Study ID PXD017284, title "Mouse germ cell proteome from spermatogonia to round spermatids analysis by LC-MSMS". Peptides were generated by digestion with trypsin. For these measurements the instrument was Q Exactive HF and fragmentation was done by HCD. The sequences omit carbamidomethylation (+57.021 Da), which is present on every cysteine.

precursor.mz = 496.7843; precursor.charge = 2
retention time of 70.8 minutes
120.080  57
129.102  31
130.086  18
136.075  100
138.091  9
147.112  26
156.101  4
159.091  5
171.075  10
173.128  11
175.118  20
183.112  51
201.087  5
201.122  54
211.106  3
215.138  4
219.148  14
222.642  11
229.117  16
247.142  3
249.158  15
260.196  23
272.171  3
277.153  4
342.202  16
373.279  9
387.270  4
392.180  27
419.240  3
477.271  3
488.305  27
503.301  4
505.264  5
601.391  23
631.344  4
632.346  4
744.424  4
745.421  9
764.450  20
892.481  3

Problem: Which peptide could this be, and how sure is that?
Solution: EVYLDLLK (confidence 99%)

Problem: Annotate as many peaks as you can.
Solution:
129.102,y1-18
130.086,y1-17
136.075,imm(Y)
147.112,y1
201.122,a2
211.106,b2-18
229.117,b2
249.158,int. YL-28
260.196,y2
277.153,int. YL
342.202,int. LDL
373.279,y3
392.180,b3
477.271,a4
488.305,y4
505.264,b4
601.391,y5
764.450,y6